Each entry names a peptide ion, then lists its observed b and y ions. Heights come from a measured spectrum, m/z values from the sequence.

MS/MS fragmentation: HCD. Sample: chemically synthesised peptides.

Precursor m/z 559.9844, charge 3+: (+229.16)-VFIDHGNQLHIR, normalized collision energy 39
175.119 <32> [y1]
213.135 <1> [y3²⁺]
288.203 <12> [y2]
329.239 <29> [b1]
419.238 <2> [y7²⁺]
421.242 <24> [b5²⁺]
425.262 <25> [y3]
449.753 <17> [b6²⁺]
476.307 <40> [b2]
487.768 <12> [y8²⁺]
506.774 <16> [b7²⁺]
538.346 <18> [y4]
570.804 <19> [b8²⁺]
589.391 <15> [b3]
601.823 <1> [y10²⁺]
627.346 <5> [b9²⁺]
666.405 <11> [y5]
675.357 <2> [y11²⁺]
695.875 <2> [b10²⁺]
704.418 <100> [b4]
752.417 <1> [b11²⁺]
780.448 <18> [y6]
837.469 <48> [y7]
841.477 <2> [b5]
974.528 <6> [y8]
1089.555 <4> [y9]

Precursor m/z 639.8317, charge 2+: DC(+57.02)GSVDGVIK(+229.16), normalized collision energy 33
276.065 <35> [b2]
333.086 <9> [b3]
376.276 <65> [y1]
420.118 <8> [b4]
489.360 <89> [y2]
588.428 <9> [y3]
645.450 <71> [y4]
760.477 <100> [y5]
859.545 <31> [y6]
946.577 <10> [y7]
1003.599 <10> [y8]

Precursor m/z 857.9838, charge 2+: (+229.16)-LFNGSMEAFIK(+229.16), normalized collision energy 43
343.254 <65> [b1]
376.276 <100> [y1]
489.360 <25> [y2]
490.323 <22> [b2]
604.366 <18> [b3]
636.428 <16> [y3]
661.387 <9> [b4]
707.465 <13> [y4]
748.419 <24> [b5]
836.508 <7> [y5]
879.460 <9> [b6]
967.548 <3> [y6]
1008.502 <19> [b7]
1054.580 <3> [y7]
1079.539 <13> [b8]
1111.602 <2> [y8]
1226.608 <7> [b9]
1372.713 <2> [y10]

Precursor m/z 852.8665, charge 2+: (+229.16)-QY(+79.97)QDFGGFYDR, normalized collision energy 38
175.119 <100> [y1]
290.146 <10> [y2]
358.229 <42> [b1]
453.209 <10> [y3]
600.278 <6> [y4]
601.258 <14> [b2]
657.299 <11> [y5]
714.321 <14> [y6]
729.317 <12> [b3]
844.344 <72> [b4]
861.389 <80> [y7]
976.416 <9> [y8]
991.412 <9> [b5]
1048.434 <7> [b6]
1104.474 <7> [y9]
1105.455 <21> [b7]
1252.524 <6> [b8]
1347.504 <6> [y10]
1530.614 <11> [b10]

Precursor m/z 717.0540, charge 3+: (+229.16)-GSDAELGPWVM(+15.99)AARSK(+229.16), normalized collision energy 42
287.192 <12> [b1]
310.208 <4> [y3²⁺]
345.727 <9> [y4²⁺]
374.224 <11> [b2]
376.276 <33> [y1]
381.245 <17> [y5²⁺]
463.308 <39> [y2]
489.251 <98> [b3]
560.288 <30> [b4]
619.409 <3> [y3]
689.330 <100> [b5]
761.483 <8> [y5]
802.414 <39> [b6]
859.436 <77> [b7]
956.489 <10> [b8]
1142.568 <9> [b9]
1241.636 <5> [b10]
1773.879 <2> [b15]

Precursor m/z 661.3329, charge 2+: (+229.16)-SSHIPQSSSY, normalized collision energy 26
182.081 <2> [y1]
269.113 <2> [y2]
376.219 <2> [b5²⁺]
404.234 <1> [b2]
440.248 <13> [b6²⁺]
443.177 <1> [y4]
483.764 <7> [b7²⁺]
527.280 <5> [b8²⁺]
541.293 <26> [b3]
570.796 <8> [b9²⁺]
654.377 <100> [b4]
668.289 <68> [y6]
781.373 <3> [y7]
879.489 <4> [b6]
966.521 <1> [b7]

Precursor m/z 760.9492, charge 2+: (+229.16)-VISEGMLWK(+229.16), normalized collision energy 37
329.239 <100> [b1]
376.276 <56> [y1]
442.323 <37> [b2]
529.355 <17> [b3]
562.355 <56> [y2]
658.397 <22> [b4]
675.439 <24> [y3]
715.419 <30> [b5]
806.480 <9> [y4]
846.459 <48> [b6]
863.501 <31> [y5]
959.543 <37> [b7]
992.544 <13> [y6]
1079.576 <39> [y7]
1145.623 <9> [b8]
1192.660 <41> [y8]